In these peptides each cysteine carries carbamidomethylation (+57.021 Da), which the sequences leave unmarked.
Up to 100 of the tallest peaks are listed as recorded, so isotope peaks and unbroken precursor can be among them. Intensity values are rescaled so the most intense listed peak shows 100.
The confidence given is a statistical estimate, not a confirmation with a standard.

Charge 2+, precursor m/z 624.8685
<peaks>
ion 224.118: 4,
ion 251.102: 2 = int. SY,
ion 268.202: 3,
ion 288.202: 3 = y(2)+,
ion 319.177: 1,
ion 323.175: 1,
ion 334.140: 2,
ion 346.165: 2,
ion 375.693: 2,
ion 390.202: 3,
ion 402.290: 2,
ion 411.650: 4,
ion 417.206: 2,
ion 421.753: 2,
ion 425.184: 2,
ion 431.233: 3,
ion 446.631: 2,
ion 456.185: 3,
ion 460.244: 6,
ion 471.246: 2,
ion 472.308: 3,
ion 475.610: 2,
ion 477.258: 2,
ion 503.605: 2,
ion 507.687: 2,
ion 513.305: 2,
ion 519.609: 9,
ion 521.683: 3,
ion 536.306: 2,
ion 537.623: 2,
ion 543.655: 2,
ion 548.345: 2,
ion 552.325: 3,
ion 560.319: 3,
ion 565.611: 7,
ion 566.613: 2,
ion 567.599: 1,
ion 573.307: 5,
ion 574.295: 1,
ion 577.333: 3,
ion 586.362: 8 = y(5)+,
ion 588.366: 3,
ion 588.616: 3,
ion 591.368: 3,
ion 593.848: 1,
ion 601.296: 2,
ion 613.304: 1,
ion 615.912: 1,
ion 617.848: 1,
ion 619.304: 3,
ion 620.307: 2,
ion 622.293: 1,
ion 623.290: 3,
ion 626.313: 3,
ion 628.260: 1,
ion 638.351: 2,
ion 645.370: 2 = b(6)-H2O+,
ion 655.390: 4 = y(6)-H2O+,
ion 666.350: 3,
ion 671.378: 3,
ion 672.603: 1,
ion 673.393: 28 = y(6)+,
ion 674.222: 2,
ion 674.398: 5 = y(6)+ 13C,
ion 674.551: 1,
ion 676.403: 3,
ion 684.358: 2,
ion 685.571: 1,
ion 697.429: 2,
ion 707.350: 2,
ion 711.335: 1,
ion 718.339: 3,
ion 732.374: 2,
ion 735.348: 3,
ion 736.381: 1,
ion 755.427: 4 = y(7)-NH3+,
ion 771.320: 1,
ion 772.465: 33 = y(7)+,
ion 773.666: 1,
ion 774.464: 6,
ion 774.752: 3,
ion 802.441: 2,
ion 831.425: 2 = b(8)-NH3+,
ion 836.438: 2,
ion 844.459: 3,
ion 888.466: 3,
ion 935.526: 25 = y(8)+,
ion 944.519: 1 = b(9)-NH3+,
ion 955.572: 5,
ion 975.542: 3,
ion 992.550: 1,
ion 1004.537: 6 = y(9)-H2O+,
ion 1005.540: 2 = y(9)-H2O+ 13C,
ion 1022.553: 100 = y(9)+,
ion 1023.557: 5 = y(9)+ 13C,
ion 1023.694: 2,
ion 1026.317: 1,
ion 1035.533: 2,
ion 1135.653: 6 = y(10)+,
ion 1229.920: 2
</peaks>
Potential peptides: {"IISYVSNALIR": "99%"}
Chemical formula: C57H97N15O16 | Theoretical neutral mass: 1247.7238 Da | Intensity explained: 54% | Backbone bonds with an ion: 7 of 10

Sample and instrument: The digest was prepared with trypsin. Acquisition was done on timsTOF Pro.